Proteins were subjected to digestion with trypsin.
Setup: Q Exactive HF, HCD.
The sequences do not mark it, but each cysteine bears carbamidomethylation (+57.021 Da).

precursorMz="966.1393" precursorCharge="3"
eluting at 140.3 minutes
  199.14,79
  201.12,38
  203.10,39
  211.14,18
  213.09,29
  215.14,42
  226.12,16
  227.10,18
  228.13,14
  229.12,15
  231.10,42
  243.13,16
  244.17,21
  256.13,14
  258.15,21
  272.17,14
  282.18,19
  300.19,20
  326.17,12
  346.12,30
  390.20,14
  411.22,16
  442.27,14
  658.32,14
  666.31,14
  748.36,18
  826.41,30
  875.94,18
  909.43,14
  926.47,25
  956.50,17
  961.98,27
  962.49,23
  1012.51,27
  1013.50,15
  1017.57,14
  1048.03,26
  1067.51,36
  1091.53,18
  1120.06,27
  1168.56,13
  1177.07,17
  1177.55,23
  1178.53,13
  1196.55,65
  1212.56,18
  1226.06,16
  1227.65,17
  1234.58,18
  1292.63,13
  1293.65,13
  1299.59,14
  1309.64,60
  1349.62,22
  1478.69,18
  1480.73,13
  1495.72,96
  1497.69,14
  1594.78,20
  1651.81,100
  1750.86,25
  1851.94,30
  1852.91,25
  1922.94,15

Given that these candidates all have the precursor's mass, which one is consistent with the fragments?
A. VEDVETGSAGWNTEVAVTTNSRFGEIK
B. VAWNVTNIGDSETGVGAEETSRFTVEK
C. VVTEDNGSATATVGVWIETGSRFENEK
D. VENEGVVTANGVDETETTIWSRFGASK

C fits best.

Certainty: confident
Marked peaks:
390.20: y3
666.31: y5
909.43: y7
1067.51: y9
1196.55: y10
1309.64: y11
1495.72: y12
748.36: y12^2
1594.78: y13
1651.81: y14
826.41: y14^2
1750.86: y15
875.94: y15^2
1851.94: y16
926.47: y16^2
1922.94: y17
961.98: y17^2
1012.51: y18^2
1048.03: y19^2
1091.53: y20^2
1120.06: y21^2
1177.07: y22^2
1234.58: y23^2
1349.62: y25^2
199.14: b2
300.19: b3
658.32: b6
258.15: y2-H2O
1178.53: y10-H2O
1292.63: y11-NH3
1478.69: y12-NH3
1168.56: y22-NH3^2
1226.06: y23-NH3^2
282.18: b3-H2O
411.22: b4-H2O
201.12: internal-VT
203.10: internal-TE-CO
213.09: internal-TE-H2O
215.14: internal-IE-CO
231.10: internal-TE
243.13: internal-IE
346.12: internal-TED